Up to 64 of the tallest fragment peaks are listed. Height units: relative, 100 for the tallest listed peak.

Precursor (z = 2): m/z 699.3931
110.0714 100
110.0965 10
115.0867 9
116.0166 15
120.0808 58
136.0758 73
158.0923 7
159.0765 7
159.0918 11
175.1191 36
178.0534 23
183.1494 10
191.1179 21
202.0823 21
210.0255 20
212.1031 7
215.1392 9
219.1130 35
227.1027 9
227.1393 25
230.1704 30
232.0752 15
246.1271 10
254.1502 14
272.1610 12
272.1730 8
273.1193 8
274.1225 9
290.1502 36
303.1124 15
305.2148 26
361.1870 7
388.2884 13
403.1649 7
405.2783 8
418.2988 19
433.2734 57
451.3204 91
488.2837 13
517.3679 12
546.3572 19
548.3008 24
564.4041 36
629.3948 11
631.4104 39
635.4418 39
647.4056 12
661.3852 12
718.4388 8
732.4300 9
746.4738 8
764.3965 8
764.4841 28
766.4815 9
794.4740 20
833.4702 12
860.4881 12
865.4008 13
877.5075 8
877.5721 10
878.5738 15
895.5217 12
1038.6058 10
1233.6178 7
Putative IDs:
- AFAAC[Carbamidomethyl]LEAIK[TMTpro]	0.99
Chemical formula: C57[13C]7H105N13[15N]2O17S | Theoretical neutral mass: 1396.7709 Da | Precursor error: +0.5 ppm | Backbone bonds with an ion: 8 of 9 | Protein: Formimidoyltransferase-cyclodeaminase (Ftcd, Q91XD4) | Position in protein: 415-424 | Organism: Mus musculus
What each peak is: 120.0808 is Imm-F, 191.1179 is a2, 219.1130 is b2, 290.1502 is b3, 303.1124 is internal-AAC[Carbamidomethyl], 305.2148 is intact tag, 361.1870 is b4, 403.1649 is internal-C[Carbamidomethyl]LE, 451.3204 is y1, 564.4041 is y2, 635.4418 is y3, 746.4738 is y4-H2O, 764.4841 is y4, 877.5721 is y5

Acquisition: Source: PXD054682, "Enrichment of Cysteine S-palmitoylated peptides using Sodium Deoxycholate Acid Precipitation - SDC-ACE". Organisms in this study: Acyrthosiphon pisum and Mus musculus. Sample details: material: tissue membrane protein fraction (pooled TMT mix of six tissues); tmt channels: kidney, heart, brain, liver, brown adipose tissue, white adipose tissue (2 replicates each), tissue mixture; extract: SDC-ACE enriched de-palmitoylated peptides; method: TMTpro labelling, high pH RP fractionation, Orbitrap Exploris 480, HCD; fraction: high pH fraction 04. Protease for the digest: trypsin. Acquired with HCD fragmentation.